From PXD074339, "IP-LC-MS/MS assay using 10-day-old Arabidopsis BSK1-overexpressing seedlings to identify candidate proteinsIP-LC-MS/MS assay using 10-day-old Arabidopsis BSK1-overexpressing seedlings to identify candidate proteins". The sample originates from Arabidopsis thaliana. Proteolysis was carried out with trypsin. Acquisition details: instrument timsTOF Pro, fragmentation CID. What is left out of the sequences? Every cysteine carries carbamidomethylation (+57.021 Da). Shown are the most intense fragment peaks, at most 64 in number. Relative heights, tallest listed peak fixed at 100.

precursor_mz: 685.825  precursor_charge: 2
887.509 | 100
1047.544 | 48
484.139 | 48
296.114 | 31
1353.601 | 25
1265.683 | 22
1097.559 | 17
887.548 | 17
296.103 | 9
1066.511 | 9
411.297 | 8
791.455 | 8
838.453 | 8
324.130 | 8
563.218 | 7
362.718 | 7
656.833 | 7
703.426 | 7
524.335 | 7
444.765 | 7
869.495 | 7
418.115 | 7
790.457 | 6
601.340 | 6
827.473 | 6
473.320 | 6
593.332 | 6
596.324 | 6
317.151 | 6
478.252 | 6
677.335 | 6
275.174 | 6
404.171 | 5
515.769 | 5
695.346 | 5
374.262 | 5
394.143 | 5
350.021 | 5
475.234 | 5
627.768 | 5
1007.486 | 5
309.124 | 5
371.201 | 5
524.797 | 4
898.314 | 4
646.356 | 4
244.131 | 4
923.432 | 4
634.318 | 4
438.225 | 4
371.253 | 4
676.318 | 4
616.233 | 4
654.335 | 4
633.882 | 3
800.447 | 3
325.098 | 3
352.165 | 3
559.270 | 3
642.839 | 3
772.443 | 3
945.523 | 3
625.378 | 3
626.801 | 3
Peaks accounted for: 296.10 a_2, 374.26 y_3, 473.32 y_4, 484.14 b_3, 515.77 y_9-NH3^2, 703.43 y_6, 772.44 y_7-H2O, 790.46 y_7, 869.50 y_8-H2O, 887.51 y_8, 898.31 b_7, 1047.54 y_9
Matches:
1) CYCPSTEVAKR (very likely, 90%)
Chemical formula: C56H91N17O19S2 | Calculated monoisotopic mass: 1369.6119 Da | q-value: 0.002 | Order not fixed by the main ion series: C1-Y2, T6-E7, A9-R11